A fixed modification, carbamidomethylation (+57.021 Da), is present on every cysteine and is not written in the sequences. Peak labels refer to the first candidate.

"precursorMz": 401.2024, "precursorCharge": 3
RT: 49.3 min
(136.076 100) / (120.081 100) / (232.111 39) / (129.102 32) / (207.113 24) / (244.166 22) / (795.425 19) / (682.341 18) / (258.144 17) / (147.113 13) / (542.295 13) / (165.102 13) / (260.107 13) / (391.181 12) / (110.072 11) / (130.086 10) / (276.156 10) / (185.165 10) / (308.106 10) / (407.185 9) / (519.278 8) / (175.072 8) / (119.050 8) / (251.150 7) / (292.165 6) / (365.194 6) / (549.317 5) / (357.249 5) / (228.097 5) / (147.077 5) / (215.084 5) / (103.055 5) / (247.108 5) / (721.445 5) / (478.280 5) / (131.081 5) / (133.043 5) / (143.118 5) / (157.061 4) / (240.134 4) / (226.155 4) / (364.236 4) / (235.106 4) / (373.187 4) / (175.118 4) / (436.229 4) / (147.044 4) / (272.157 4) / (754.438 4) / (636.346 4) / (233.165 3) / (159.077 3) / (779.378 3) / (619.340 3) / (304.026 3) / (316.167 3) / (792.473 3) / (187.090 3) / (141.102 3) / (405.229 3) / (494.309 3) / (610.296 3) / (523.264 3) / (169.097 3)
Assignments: Imm-Y = 136.076, Imm-F = 120.081, CV-CO internal = 232.111, y1-H2O = 129.102, y6 = 795.425, y5 = 682.341, y2-H2O = 258.144, y1 = 147.113, CV internal = 260.107, y3 = 391.181, y1-NH3 = 130.086, y2 = 276.156, b2 = 308.106, y4 = 519.278, YK internal = 292.165, Imm-C(cam) = 133.043, y3-H2O++ = 187.090
Proposed peptides:
- FCVIYKDEK (almost certain, 99%)
PTMs: only the fixed ones
Elemental formula: C55H84N12O16S
Theoretical neutral mass: 1200.5849 Da
Share of listed intensity explained: 60%
Protein match: 2,3,4,5-tetrahydropyridine-2,6-dicarboxylate N-succinyltransferase (dapD, A0AAI8MPJ1)
Taxon: Helicobacter cinaedi
Order taken from the database: F1-C2

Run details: The sample was prepared from Helicobacter cinaedi CCUG 18818 = ATCC BAA-847. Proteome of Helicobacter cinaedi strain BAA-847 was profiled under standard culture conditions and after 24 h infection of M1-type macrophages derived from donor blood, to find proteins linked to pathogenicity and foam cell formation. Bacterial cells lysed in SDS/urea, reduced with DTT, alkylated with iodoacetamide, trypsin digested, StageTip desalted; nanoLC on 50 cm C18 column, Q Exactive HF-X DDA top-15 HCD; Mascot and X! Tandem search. Experimental condition: strain: ATCC BAA-847. Cleaved with trypsin.